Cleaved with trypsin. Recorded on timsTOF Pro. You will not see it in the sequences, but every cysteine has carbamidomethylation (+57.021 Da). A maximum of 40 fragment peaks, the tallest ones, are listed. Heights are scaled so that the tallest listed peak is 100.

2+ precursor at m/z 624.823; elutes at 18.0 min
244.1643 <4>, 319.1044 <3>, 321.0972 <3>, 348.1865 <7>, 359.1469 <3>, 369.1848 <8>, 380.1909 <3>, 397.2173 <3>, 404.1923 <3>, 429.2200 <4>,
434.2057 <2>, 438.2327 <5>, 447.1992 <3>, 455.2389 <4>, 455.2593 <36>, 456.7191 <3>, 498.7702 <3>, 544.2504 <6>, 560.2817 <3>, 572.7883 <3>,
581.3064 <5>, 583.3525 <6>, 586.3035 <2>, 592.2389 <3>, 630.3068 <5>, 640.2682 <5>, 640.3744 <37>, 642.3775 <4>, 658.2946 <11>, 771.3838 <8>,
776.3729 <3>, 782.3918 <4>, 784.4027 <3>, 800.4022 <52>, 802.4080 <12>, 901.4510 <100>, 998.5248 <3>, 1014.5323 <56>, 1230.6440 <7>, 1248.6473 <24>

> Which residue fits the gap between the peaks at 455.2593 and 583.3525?
The gap equals 128.0932 and corresponds to lysine (K), which has a residue mass of 128.0950.

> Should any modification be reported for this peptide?
No, there is none to report.

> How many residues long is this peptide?
It contains 11 residues.

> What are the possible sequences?
SFLTCGKPNPK
Est. probability: 99%

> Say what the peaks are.
901.4510 (y8), 1014.5323 (y9), 800.4022 (y7), 640.3744 (y6), 455.2593 (y4), 348.1865 (b3), 583.3525 (y5), 438.2327 (y4-NH3), 581.3064 (y10^2), 244.1643 (y2), 319.1044 (int. TCG), 572.7883 (y10-NH3^2), 776.3729 (b7-H2O), 498.7702 (y9-H2O^2), 447.1992 (int. TCGK), 397.2173 (int. GKPN)

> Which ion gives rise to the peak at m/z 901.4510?
Peak m/z 901.4510 -> y8: the last 8 residues (TCGKPNPK), charge 1+.

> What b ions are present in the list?
b3.